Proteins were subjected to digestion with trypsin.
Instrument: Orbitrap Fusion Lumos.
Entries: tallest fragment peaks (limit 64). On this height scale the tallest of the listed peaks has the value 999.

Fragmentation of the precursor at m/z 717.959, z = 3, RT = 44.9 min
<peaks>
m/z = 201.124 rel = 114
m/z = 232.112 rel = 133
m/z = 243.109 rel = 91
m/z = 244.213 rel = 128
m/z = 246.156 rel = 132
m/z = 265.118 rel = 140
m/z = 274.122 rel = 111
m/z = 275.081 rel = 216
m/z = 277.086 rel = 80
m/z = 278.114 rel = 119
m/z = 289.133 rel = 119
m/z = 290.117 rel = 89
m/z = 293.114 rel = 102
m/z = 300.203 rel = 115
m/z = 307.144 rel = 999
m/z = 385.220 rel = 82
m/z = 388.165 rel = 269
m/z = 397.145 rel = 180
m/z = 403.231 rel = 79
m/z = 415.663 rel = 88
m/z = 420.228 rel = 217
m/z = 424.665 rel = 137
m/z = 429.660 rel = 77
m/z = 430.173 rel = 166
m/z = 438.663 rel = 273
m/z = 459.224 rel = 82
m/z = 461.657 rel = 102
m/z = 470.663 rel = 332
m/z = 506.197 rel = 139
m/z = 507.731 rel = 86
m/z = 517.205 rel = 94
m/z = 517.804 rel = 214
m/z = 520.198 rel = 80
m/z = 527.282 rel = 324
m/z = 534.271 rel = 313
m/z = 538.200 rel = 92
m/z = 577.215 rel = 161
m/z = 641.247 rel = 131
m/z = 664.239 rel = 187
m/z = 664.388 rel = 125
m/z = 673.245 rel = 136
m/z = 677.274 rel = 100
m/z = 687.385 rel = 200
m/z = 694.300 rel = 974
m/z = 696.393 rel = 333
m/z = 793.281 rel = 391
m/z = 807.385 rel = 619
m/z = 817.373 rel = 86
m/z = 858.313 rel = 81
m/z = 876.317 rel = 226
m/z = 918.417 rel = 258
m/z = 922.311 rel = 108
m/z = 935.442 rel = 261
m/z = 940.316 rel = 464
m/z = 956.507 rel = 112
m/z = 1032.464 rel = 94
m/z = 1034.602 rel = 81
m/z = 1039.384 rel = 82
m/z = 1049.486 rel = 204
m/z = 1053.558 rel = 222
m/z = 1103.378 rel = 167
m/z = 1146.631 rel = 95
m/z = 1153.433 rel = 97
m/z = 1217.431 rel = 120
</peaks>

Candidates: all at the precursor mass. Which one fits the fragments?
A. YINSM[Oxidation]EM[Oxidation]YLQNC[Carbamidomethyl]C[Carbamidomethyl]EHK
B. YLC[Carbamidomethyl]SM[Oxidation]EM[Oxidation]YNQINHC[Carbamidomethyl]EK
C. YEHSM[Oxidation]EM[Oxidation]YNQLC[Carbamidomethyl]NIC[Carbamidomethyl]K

C fits best.

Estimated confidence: very high
Ions assigned:
- y2, 307.14
- y5, 694.30
- y6, 807.39
- b7, 940.32
- b6, 793.28
- b7++, 470.66
- y4, 534.27
- internal LC[Carbamidomethyl]N, 388.17
- y7, 935.44
- y7-NH3, 918.42
- b7-CH4SO, 876.32
- y3, 420.23
- internal C[Carbamidomethyl]N, 275.08
- y8, 1049.49
- b5, 664.24
- b6++, 397.15
- b8, 1103.38
- b3, 430.17
- a2, 265.12
- b10++, 673.25
- b9, 1217.43
- internal YN, 278.11
- y2-H2O, 289.13
- internal LC[Carbamidomethyl], 274.12
- b7-H2O, 922.31
- b2, 293.11
- b7-H2O++, 461.66
- y5-NH3, 677.27
- b9-CH4SO, 1153.43
- b4, 517.21
- y8-NH3, 1032.46
- internal NQ, 243.11
- y2-NH3, 290.12
- b8-CH4SO, 1039.38
- b13-NH3++, 858.31
- internal M[Oxidation]E, 277.09